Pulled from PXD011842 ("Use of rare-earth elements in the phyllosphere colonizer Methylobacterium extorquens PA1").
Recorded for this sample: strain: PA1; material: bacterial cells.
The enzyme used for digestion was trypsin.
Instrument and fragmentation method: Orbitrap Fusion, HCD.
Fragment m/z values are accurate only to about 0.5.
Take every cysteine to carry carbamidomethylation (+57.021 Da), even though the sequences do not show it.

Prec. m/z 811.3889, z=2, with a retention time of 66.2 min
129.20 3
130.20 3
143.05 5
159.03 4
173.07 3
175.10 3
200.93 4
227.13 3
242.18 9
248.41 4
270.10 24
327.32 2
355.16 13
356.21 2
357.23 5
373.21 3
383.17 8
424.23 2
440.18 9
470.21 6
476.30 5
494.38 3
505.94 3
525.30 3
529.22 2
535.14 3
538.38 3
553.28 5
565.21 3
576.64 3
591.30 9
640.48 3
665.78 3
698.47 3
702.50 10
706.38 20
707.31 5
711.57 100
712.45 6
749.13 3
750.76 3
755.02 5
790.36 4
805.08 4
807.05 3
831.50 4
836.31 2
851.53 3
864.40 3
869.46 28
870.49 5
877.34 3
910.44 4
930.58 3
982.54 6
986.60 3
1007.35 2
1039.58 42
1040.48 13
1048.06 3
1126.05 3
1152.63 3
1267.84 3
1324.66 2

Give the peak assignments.
175.10 = y1+; 476.30 = y4+; 591.30 = y5+; 706.38 = y6+; 869.46 = y7+; 982.54 = y8+; 1039.58 = y9+; 1152.63 = y10+; 1324.66 = y12+; 711.57 = y13++; 755.02 = y14++; 355.16 = b4+; 470.21 = b5+; 640.48 = b7+; 702.50 = y13-H2O++; 270.10 = a3+; 327.32 = a4+; 356.21 = b4+ isotope; 707.31 = y6+ isotope; 870.49 = y7+ isotope; 1040.48 = y9+ isotope

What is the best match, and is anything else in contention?
ISPGDLGLYDDATER (near certain)

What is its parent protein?
NADH:flavin oxidoreductase/NADH oxidase (KEC54_12700, A0AAX3WP54), residues 67 to 81; number of other genes with the same peptide: 1.

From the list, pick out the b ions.
b4, b5 and b7.